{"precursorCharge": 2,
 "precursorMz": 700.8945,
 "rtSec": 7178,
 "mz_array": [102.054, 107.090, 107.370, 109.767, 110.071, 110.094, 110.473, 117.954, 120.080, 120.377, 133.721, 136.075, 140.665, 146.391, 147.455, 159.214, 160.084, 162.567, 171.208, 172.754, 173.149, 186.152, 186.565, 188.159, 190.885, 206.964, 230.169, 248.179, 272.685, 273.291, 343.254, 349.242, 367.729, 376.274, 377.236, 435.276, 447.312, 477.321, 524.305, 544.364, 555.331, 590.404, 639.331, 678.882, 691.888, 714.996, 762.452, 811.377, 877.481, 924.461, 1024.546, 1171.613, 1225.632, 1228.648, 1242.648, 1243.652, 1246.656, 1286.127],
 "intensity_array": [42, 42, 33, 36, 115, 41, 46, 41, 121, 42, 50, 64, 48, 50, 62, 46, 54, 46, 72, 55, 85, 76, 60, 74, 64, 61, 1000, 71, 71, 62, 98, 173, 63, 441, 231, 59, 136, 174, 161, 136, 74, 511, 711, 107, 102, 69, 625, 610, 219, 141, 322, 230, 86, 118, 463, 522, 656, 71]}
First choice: (tmt)-FFDGDLTK(tmt) [99%]
Modifications: a TMT 6/10/11-plex tag on the N-terminus and a TMT 6/10/11-plex tag on K8; Elemental formula: C60[13C]8H103N11[15N]2O18; Theoretical neutral mass: 1399.7753 Da; Explained intensity: 55%; Cleavages seen: 6 of 7; Neutral mass: 1399.774 Da; Residues the ladder does not order: G4-D5
Ions assigned: 120.080 (immonium F), 230.169 (whole tag), 349.242 (a1), 376.274 (y1), 377.236 (b1), 477.321 (y2), 524.305 (b2), 590.404 (y3), 639.331 (b3), 691.888 (parent-H2O++), 762.452 (y5), 811.377 (b5), 877.481 (y6), 924.461 (b6), 1024.546 (y7)

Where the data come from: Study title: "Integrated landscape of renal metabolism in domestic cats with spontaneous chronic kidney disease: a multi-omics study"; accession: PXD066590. The specimen is from Felis catus. The digest was prepared with trypsin. For these measurements the instrument was Orbitrap Fusion Lumos.